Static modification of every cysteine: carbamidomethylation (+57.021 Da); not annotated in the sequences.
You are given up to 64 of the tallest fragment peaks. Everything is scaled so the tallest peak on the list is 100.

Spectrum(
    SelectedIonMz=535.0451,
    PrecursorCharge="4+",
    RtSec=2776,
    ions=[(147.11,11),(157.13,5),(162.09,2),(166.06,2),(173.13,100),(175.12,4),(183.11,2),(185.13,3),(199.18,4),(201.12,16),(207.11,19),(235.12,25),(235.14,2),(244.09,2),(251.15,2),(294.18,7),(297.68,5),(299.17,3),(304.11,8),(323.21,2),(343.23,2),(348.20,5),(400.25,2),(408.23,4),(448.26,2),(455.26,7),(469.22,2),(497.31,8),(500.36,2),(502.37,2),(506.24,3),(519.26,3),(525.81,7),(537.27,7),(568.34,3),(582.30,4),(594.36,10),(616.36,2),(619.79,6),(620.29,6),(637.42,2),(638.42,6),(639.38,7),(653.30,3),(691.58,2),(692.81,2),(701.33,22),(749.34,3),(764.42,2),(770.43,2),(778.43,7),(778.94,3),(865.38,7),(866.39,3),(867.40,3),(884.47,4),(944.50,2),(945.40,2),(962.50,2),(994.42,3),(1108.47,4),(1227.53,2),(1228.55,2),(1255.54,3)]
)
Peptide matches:
1. SFPHLPGTPRPAPSTPPGPVK: good, 90%
Formula: C99H153N27O26 | Calculated mass: 2136.1480 Da | Share of listed intensity explained: 17% | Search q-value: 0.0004 | From protein: Microtubule associated protein 7 (MAP7, A0AAF6DLK6) | Precursor neutral mass: 2136.151 Da | Residues whose order the peaks leave open: S1-H4, P6-T15, P19-V20
Explained peaks: a2 at 207.11, y1 at 147.11, y6 at 594.36, y5 at 497.31, y16(2+) at 778.43, y6(2+) at 297.68, b5 at 582.30, y3 at 343.23, b4 at 469.22, y4 at 400.25

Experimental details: The sample derives from Bos taurus. Recorded for this sample: material: anterior pituitary; treatment: high plane of nutrition; time: 21 weeks of age. Protease for the digest: trypsin. Mass spectrometer: Q Exactive HF. Fragmentation method: HCD.